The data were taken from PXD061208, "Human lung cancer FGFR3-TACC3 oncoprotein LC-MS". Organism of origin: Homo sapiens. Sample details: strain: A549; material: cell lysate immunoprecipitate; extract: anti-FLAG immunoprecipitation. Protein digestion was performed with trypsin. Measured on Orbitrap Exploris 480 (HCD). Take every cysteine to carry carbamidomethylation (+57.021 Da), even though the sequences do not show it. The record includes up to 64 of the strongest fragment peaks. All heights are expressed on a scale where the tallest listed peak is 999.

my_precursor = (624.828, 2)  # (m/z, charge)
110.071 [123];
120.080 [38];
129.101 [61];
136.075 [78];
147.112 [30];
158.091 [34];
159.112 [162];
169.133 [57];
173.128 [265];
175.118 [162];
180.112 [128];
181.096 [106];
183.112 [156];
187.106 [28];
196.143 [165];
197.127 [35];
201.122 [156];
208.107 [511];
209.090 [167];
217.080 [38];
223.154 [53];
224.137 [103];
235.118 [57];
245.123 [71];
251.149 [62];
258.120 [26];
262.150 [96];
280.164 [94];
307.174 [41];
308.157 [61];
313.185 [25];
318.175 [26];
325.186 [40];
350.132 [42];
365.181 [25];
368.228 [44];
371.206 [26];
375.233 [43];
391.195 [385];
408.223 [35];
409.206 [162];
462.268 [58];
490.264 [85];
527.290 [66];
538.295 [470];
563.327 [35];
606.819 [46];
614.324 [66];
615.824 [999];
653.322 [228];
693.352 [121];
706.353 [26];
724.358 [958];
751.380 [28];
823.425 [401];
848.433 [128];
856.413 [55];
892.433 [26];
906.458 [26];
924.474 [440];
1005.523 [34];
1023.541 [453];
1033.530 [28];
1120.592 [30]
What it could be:
- QPVTVADYISR - 99%
Monoisotopic mass: 1247.6510 Da; Intensity explained: 73%; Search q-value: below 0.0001; Source protein: RNA-binding protein FXR2 (FXR2, P51116)
Annotated peaks: 175.118: y1; 262.150: y2; 375.233: y3; 538.295: y4; 653.322: y5; 724.358: y6; 823.425: y7; 924.474: y8; 1023.541: y9; 1120.592: y10; 325.186: b3; 158.091: y1-NH3; 245.123: y2-NH3; 706.353: y6-H2O; 906.458: y8-H2O; 1005.523: y9-H2O; 208.107: b2-H2O; 209.090: b2-NH3; 307.174: b3-H2O; 308.157: b3-NH3; 408.223: b4-H2O; 409.206: b4-NH3; 693.352: b7-H2O; 856.413: b8-H2O; 615.824: p-H2O++; 169.133: internal-PV-CO; 173.128: internal-VT-CO; 183.112: internal-VT-H2O; 197.127: internal-PV; 201.122: internal-VT; 350.132: internal-ADY; 136.075: imm(Y)